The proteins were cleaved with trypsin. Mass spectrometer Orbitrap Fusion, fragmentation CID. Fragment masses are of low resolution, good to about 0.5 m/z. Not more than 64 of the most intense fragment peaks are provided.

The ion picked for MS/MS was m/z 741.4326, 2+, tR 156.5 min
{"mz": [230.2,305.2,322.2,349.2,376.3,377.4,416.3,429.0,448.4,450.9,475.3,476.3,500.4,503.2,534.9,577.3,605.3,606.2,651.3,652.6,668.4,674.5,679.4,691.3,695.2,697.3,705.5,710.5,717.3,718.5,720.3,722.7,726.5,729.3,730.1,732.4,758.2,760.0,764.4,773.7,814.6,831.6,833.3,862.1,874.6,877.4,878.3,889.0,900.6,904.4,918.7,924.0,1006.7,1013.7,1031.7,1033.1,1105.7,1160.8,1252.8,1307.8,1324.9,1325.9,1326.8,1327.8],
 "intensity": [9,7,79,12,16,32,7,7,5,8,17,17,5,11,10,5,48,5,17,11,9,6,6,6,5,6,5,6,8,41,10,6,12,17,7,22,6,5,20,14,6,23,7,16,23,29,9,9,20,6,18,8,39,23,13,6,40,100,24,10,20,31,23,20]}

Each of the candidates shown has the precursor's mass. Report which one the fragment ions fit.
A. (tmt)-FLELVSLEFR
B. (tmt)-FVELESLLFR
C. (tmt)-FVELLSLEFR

C.

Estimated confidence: 99%
Peak assignments: 305.2 = y2-NH3, 322.2 = y2, 349.2 = a1, 377.4 = b1, 448.4 = a2, 577.3 = a3, 605.3 = b3, 606.2 = b3 iso1, 651.3 = y5, 718.5 = b4, 732.4 = p-H2O++, 764.4 = y6, 831.6 = b5, 877.4 = y7, 878.3 = y7 iso1, 900.6 = b6-H2O, 918.7 = b6, 1006.7 = y8, 1013.7 = b7-H2O, 1031.7 = b7, 1105.7 = y9, 1160.8 = b8, 1307.8 = b9